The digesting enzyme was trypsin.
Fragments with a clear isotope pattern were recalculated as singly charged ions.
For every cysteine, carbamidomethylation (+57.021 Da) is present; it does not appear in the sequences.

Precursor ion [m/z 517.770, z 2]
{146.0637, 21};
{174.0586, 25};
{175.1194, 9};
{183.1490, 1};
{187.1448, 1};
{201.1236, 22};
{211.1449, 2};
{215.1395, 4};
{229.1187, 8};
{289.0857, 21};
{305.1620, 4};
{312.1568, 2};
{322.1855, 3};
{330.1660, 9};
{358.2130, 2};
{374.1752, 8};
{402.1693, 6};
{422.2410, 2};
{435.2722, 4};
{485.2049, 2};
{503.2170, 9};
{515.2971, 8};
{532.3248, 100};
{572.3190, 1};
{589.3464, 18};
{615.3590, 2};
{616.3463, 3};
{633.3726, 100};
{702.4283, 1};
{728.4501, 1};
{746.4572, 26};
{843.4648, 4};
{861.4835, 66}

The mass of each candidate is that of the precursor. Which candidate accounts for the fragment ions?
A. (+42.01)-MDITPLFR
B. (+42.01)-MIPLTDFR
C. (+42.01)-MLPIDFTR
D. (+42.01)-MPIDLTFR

Candidate A: (+42.01)-MDITPLFR. The b and y ion matches total 11 for A, 4 for B, 3 for C and 4 for D.

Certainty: 0.99
Fragment ions: 175.12 y1; 322.19 y2; 435.27 y3; 532.32 y4; 633.37 y5; 746.46 y6; 861.48 y7; 174.06 b1; 289.09 b2; 402.17 b3; 503.22 b4; 305.16 y2-NH3; 515.30 y4-NH3; 615.36 y5-H2O; 616.35 y5-NH3; 728.45 y6-H2O; 422.24 y7-H2O(2+); 485.20 b4-H2O; 146.06 a1; 374.18 a3; 183.15 int. PL-CO; 187.14 int. IT-CO; 201.12 int. DI-CO; 211.14 int. PL; 215.14 int. IT; 229.12 int. DI; 312.16 int. DIT-H2O; 330.17 int. DIT; 358.21 int. PLF